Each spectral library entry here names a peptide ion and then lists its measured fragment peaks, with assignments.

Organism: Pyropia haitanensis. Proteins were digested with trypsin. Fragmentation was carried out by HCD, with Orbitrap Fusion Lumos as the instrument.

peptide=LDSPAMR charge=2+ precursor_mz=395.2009
(86.095 : 58) <imm L/I>
(86.108 : 7)
(110.070 : 14)
(120.080 : 9)
(127.085 : 8)
(136.075 : 9)
(157.133 : 7)
(158.092 : 11) <y1-NH3>
(169.097 : 8) <int. PA>
(173.092 : 7)
(175.089 : 6)
(175.118 : 53) <y1>
(178.233 : 19)
(183.112 : 23)
(201.123 : 35) <a2>
(229.118 : 46) <b2>
(237.628 : 28) <y4²⁺>
(238.125 : 11)
(249.099 : 6)
(256.130 : 9) <int. SPA>
(289.134 : 12) <y2-NH3>
(306.159 : 9) <y2>
(377.196 : 32) <y3>
(378.180 : 9)
(387.153 : 12)
(457.223 : 17) <y4-NH3>
(474.250 : 65) <y4>
(489.272 : 6)
(528.288 : 13)
(531.271 : 8)
(543.274 : 6) <y5-H2O>
(561.282 : 100) <y5>
(588.323 : 8)
(604.336 : 17)
(658.300 : 22) <y6-H2O>
(659.295 : 8)
(675.357 : 9)
(676.312 : 63) <y6>
(717.424 : 15)
(718.414 : 5)
Confidence: 99%

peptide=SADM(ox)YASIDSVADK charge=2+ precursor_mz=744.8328
(131.081 : 13) <a2>
(136.076 : 21) <imm Y>
(147.113 : 11) <y1>
(178.233 : 100)
(263.070 : 31) <int. DM(ox)>
(274.103 : 25) <b3>
(301.188 : 44)
(333.179 : 36) <y3>
(379.047 : 14)
(445.249 : 17)
(632.330 : 18)
(634.297 : 23) <y6>
(713.343 : 16)
(834.425 : 54) <y8>
(905.458 : 83) <y9>
(906.472 : 23)
(1068.533 : 51) <y10>
Confidence: 99%

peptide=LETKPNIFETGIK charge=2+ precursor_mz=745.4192
(129.085 : 2)
(129.101 : 33) <y1-H2O>
(130.085 : 3) <y1-NH3>
(147.112 : 8) <y1>
(151.553 : 3)
(178.218 : 13)
(212.100 : 6) <int. PN>
(212.139 : 7) <int. TK-H2O>
(215.138 : 12) <a2>
(230.149 : 30) <int. TK>
(243.134 : 20) <b2>
(325.192 : 7)
(344.180 : 7) <b3>
(418.266 : 10) <y4>
(509.795 : 4)
(547.303 : 4) <y5>
(573.834 : 7) <y10²⁺>
(624.338 : 5)
(694.383 : 7) <y6>
(796.437 : 4)
(807.447 : 5) <y7>
(872.438 : 4)
(1000.563 : 4) <y9-H2O>
(1018.558 : 100) <y9>
(1146.646 : 6) <y10>
(1230.674 : 4) <y11-NH3>
(1247.691 : 9) <y11>
(1343.677 : 4)
Confidence: 99%